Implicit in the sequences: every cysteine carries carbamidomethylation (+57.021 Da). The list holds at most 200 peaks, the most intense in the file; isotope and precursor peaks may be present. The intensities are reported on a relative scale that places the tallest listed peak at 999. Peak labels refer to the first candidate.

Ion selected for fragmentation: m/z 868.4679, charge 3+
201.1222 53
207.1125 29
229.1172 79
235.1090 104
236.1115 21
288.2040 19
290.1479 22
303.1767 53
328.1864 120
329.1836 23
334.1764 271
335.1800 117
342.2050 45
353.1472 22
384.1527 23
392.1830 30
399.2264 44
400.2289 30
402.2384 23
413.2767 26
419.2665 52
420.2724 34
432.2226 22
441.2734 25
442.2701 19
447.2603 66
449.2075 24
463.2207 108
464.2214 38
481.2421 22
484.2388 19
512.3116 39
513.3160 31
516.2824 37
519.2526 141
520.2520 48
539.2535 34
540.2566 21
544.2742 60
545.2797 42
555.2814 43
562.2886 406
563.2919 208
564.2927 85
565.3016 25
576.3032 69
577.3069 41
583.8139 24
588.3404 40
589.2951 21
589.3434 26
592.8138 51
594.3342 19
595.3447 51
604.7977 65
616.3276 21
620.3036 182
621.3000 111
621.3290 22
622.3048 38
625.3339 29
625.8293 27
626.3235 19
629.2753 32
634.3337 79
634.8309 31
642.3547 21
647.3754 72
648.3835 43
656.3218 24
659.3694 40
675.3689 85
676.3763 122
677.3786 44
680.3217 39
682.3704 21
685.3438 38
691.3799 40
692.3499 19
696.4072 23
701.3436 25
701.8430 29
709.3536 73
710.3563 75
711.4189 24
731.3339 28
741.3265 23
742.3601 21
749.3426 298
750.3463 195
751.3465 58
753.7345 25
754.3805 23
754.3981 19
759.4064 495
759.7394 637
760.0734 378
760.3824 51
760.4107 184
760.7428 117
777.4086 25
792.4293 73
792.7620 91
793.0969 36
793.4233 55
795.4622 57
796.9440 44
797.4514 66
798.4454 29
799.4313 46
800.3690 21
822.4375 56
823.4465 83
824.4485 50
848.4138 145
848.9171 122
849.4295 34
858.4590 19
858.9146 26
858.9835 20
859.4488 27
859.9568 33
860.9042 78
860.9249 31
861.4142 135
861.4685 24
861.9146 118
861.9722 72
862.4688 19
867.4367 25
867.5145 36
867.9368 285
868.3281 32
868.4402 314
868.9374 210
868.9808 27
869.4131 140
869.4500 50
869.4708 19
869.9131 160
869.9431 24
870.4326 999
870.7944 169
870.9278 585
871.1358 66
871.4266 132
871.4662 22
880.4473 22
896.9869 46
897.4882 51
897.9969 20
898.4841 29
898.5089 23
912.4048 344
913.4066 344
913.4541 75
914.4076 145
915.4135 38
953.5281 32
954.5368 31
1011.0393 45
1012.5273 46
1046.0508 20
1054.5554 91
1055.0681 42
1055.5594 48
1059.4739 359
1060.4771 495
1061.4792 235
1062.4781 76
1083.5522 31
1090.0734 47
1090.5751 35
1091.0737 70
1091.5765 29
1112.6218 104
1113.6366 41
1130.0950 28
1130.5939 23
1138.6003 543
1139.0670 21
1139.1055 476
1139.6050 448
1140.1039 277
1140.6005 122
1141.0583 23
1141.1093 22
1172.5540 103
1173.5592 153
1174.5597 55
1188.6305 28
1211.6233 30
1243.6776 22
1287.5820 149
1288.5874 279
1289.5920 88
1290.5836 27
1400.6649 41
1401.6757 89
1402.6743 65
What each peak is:
m/z 290.1479: y2
m/z 711.4189: y6
m/z 796.9440: y14 2+
m/z 861.4685: y15 2+
m/z 896.9869: y16 2+
m/z 953.5281: y17 2+
m/z 1011.0393: y18 2+
m/z 1054.5554: y19 2+
m/z 1090.0734: y20 2+
m/z 1138.6003: y21 2+
m/z 759.4064: y21 3+
m/z 792.4293: y22 3+
m/z 229.1172: b2
m/z 328.1864: b3
m/z 400.2289: y3-H2O
m/z 1046.0508: y19-NH3 2+
m/z 1130.0950: y21-NH3 2+
m/z 680.3217: b7-H2O
m/z 201.1222: a2
m/z 759.7394: y21 3+ iso1
m/z 760.0734: y21 3+ iso2
m/z 760.4107: y21 3+ iso3
m/z 792.7620: y22 3+ iso1
m/z 793.0969: y22 3+ iso2
m/z 797.4514: y14 2+ iso1
m/z 897.4882: y16 2+ iso1
m/z 897.9969: y16 2+ iso2
m/z 1090.5751: y20 2+ iso1
m/z 1091.0737: y20 2+ iso2
m/z 1091.5765: y20 2+ iso3
m/z 1130.5939: y21-NH3 2+ iso1
m/z 1139.1055: y21 2+ iso1
m/z 1139.6050: y21 2+ iso2
m/z 1140.1039: y21 2+ iso3
Proposed peptide: DLVPASDLAEGLLNNVDRPPVKDR
Posterior probability: 90%
Competing matches: none
Molecular formula: C112H187N33O38
Mass error: +4.0 ppm
Intensity explained: 26%
Bonds covered: 11 of 23
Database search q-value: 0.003
Measured neutral mass: 2602.382 Da
Order not fixed by the main ion series: D1-L2, G11-R18, P19-K22, D23-R24

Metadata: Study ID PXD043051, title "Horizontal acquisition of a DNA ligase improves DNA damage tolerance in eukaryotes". The sample was taken from Adineta vaga. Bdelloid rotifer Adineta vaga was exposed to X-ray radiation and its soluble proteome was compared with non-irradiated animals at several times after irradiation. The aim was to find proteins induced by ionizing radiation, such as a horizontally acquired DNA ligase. Conditions of this sample: material: whole animal soluble protein extract. The protease here was trypsin. Spectra from timsTOF Pro.